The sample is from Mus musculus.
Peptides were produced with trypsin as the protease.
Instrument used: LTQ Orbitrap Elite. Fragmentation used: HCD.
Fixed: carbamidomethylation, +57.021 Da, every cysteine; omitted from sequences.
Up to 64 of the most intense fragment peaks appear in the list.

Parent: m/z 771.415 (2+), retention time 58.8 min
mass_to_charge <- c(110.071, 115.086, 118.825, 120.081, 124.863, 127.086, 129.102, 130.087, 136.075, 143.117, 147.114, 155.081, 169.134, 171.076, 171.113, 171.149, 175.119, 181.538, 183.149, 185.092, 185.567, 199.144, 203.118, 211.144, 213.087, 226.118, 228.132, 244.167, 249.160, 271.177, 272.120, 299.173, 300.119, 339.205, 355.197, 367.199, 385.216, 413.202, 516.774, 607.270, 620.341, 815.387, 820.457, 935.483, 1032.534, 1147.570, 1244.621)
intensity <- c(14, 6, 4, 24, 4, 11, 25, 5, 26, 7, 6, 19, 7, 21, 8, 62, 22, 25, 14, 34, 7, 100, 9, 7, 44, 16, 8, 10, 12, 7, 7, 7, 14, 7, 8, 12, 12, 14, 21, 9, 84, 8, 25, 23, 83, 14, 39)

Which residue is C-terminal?
K, that is, lysine.

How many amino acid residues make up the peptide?
Length: 15 residues.

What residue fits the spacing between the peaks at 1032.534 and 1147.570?
Observed difference: 115.036. Matching residue: aspartate (D). Residue mass: 115.027.

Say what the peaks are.
199.144 [b2] | 620.341 [y6] | 1032.534 [y10] | 171.149 [a2] | 213.087 [int. PD] | 1244.621 [y12] | 185.092 [int. PS] | 820.457 [y8] | 129.102 [y1-18] | 120.081 [imm F] | 935.483 [y9] | 516.774 [y10^2] | 300.119 [int. PDS] | 183.149 [int. LP-28] | 1147.570 [y11] | 413.202 [int. PDSL] | 271.177 [y3-18] | 211.144 [int. LP] | 147.114 [y1] | 130.087 [y1-17]

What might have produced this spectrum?
VVVPDPDSLPSFAAK
How sure: secure, 99%
Could also be: none

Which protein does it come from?
Long-chain-fatty-acid--CoA ligase 5 (Acsl5, Q8JZR0), residues 585 to 599.

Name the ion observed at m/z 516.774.
m/z: 516.774 | Ion: y10^2 | Description: the last 10 residues (PDSLPSFAAK), charge 2+